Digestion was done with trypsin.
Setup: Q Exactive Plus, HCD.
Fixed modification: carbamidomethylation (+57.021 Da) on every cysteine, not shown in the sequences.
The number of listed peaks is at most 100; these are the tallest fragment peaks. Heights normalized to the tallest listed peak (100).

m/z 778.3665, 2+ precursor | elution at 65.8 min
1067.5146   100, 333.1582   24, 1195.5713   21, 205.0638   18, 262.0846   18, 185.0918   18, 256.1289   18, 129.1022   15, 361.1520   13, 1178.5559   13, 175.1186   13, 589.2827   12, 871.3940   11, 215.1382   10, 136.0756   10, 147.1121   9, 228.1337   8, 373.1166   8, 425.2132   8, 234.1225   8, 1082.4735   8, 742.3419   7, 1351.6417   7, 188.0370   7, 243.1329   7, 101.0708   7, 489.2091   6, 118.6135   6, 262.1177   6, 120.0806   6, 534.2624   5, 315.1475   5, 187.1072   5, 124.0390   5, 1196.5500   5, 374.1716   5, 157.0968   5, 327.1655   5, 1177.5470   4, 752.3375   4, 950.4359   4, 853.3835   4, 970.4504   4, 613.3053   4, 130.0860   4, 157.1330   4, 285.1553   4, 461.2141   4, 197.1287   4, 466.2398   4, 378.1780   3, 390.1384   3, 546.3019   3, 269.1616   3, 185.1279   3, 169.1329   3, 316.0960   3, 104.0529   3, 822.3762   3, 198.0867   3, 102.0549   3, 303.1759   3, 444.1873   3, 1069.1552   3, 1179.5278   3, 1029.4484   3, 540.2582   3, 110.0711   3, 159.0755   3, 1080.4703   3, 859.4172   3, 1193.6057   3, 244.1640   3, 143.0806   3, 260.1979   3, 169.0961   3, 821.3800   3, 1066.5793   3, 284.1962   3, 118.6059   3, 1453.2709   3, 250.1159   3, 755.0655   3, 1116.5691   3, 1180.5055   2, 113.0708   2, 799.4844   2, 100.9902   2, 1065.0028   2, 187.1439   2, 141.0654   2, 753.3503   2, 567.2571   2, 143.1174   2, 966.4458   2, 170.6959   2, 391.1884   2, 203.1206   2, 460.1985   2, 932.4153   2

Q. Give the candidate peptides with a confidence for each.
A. GM[Oxidation]GVQPVEEFYQR
Confidence: near certain, 99%

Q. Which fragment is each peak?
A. 1067.5146 -> y8, 333.1582 -> a4, 1195.5713 -> y9, 205.0638 -> b2, 262.0846 -> b3, 129.1022 -> internal GV-CO, 361.1520 -> b4, 1178.5559 -> y9-NH3, 175.1186 -> y1, 589.2827 -> y9-H2O++, 871.3940 -> y6, 136.0756 -> imm(Y), 228.1337 -> internal VQ, 425.2132 -> b5-CH4SO, 742.3419 -> y5, 1351.6417 -> y11, 101.0708 -> imm(Q), 489.2091 -> b5, 120.0806 -> imm(F), 534.2624 -> y8++, 157.0968 -> internal GV, 1177.5470 -> y9-H2O, 853.3835 -> y6-H2O, 970.4504 -> y7, 613.3053 -> y4, 285.1553 -> internal GVQ, 461.2141 -> a5, 197.1287 -> internal PV, 466.2398 -> y3, 169.1329 -> internal PV-CO, 104.0529 -> imm(M), 198.0867 -> b3-CH4SO, 102.0549 -> imm(E), 303.1759 -> y2, 141.0654 -> b2-CH4SO

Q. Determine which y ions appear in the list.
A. y1, y2, y3, y4, y5, y6, y7, y8, y9 and y11.

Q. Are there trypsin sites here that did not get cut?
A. Missed cleavages: none.